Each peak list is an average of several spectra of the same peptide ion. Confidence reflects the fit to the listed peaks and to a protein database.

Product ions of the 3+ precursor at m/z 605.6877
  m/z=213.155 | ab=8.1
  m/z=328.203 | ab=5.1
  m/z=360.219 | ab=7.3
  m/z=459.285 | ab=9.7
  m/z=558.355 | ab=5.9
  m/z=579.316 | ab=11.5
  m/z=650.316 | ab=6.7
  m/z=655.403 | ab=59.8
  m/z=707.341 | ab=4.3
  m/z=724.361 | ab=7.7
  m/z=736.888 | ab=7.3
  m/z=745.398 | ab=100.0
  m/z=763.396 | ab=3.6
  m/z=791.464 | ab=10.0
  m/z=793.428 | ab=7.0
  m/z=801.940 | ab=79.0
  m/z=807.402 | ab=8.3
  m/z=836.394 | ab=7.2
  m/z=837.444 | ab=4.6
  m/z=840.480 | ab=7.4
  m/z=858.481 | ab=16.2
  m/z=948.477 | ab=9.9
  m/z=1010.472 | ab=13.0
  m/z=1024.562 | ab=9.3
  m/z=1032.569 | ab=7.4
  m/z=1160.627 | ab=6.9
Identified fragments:
213.155 → b2
328.203 → y7++
360.219 → y4
459.285 → y5
558.355 → y6
650.316 → internal PRPDPS
655.403 → y7
736.888 → y15-NH3++
745.398 → y15++
791.464 → b7
793.428 → y16-NH3++
801.940 → y16++
840.480 → y9
858.481 → y17++
1024.562 → y11
1032.569 → b10
1160.627 → b11
Likeliest peptide: VIIPRPDPSGQPVVGVGK
Estimated probability: 99%
PTMs: none; Formula: C82H139N23O23; Calculated monoisotopic mass: 1814.0414 Da; Share of listed intensity explained: 83%; Order taken from the database: P4-D7, P8-S9, G15-K18

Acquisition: Sampled organism(s): Zea mays. Which fragmentation method? CID.